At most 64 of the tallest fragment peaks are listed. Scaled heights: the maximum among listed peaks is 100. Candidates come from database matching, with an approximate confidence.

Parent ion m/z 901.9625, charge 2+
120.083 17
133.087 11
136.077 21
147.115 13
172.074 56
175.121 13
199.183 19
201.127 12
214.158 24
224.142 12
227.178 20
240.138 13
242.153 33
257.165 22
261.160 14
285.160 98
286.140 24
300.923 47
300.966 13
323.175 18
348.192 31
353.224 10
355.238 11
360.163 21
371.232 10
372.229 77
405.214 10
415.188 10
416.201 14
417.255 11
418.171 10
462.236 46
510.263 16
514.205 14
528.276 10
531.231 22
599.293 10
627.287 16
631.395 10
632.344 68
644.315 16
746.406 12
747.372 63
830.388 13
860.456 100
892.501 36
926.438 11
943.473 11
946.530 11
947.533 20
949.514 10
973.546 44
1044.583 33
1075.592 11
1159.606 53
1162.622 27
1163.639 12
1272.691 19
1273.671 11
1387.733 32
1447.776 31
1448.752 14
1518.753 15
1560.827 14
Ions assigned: -
Candidates, best first: unidentified
Precursor neutral mass: 1801.910 Da

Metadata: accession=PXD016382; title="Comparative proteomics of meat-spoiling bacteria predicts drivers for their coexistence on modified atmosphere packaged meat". Proteolytic enzyme: trypsin. MS/MS on Q Exactive HF-X, fragmentation by HCD.